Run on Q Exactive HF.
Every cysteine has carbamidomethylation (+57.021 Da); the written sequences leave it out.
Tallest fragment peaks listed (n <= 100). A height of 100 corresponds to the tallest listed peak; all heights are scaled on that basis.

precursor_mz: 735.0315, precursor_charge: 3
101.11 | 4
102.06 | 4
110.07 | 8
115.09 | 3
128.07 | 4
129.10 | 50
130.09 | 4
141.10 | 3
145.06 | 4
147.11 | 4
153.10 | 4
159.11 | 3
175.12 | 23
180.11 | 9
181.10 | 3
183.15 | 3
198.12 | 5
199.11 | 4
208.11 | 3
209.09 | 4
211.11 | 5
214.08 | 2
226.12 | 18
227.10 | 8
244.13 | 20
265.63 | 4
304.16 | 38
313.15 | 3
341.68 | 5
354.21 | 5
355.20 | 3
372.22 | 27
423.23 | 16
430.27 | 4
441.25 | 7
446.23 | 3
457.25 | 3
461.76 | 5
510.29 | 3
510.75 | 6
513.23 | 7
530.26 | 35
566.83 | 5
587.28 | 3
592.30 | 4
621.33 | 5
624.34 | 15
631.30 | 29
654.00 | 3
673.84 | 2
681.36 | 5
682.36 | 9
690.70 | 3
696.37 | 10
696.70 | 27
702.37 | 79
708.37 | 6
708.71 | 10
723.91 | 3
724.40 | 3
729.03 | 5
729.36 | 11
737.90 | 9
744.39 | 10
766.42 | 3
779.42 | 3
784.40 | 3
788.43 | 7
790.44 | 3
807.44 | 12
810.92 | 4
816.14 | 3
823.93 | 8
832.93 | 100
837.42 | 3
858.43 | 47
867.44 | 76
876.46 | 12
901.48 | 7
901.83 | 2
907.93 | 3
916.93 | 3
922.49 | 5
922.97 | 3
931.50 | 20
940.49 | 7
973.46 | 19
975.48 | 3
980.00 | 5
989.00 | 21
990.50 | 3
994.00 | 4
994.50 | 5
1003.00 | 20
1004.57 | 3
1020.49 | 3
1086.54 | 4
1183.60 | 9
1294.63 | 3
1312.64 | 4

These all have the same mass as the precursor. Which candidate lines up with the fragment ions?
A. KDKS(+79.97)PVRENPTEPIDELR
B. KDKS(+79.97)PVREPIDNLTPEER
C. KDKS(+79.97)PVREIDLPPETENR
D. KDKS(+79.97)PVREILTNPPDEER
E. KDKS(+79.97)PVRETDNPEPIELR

Choice B (KDKS(+79.97)PVREPIDNLTPEER).

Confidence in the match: firm
Explained peaks: a(1) (101.11) | imm E (102.06) | y(1) (175.12) | int TP-H2O (181.10) | int TP (199.11) | b(2)-H2O (226.12) | b(2)-NH3 (227.10) | b(2) (244.13) | y(4)++ (265.63) | y(2) (304.16) | b(3)-H2O (354.21) | b(3)-NH3 (355.20) | b(3) (372.22) | b(4)-H3PO4 (441.25) | b(7)++ (446.23) | b(8)-H3PO4++ (461.76) | b(9)-H3PO4++ (510.29) | b(8)++ (510.75) | y(4)-NH3 (513.23) | y(4) (530.26) | b(10)-H3PO4++ (566.83) | y(10)++ (592.30) | b(11)-H3PO4++ (624.34) | y(5) (631.30) | y(16)+++ (654.00) | b(12)-H3PO4++ (681.36) | parent-H3PO4+++ (702.37) | parent-H2O+++ (729.03) | parent-NH3+++ (729.36) | b(13)-H3PO4++ (737.90) | y(6) (744.39) | y(13)++ (784.40) | b(14)-H3PO4++ (788.43) | y(14)-H2O++ (823.93) | y(14)++ (832.93) | b(14)++ (837.42) | y(7) (858.43) | y(15)-H3PO4++ (867.44) | b(16)-H3PO4++ (901.48) | y(15)-NH3++ (907.93) | y(16)-H3PO4++ (931.50) | y(8) (973.46) | y(17)-H3PO4++ (989.00) | b(8) (1020.49) | y(9) (1086.54) | y(10) (1183.60) | y(11)-H2O (1294.63) | y(11) (1312.64)